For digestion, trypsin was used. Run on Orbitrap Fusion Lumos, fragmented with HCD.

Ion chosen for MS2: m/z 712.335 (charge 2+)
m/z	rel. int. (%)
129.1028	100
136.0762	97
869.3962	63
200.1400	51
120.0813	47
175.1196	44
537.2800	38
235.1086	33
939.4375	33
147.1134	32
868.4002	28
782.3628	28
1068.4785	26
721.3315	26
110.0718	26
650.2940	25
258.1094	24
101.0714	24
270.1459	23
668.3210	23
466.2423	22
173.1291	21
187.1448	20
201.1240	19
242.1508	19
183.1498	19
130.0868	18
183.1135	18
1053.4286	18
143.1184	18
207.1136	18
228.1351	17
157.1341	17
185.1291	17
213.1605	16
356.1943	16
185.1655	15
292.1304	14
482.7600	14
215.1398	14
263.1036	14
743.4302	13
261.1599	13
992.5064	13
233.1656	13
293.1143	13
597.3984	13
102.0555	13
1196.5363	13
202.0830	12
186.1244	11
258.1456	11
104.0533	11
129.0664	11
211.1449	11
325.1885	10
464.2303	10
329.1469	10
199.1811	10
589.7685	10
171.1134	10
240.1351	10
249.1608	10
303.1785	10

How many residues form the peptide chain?
The peptide is 13 residues long.

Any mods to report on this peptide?
No modifications to list.

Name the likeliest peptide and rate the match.
NLQEAFAGESMAR
Match probability: 99%

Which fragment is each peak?
175.1196: y1, 464.2303: y4, 650.2940: y6, 721.3315: y7, 868.4002: y8, 939.4375: y9, 1068.4785: y10, 1196.5363: y11, 228.1351: b2, 356.1943: b3, 589.7685: y11-H2O++, 200.1400: a2, 258.1094: internal AGE, 329.1469: internal QEA, 101.0714: imm Q, 102.0555: imm E, 104.0533: imm M, 120.0813: imm F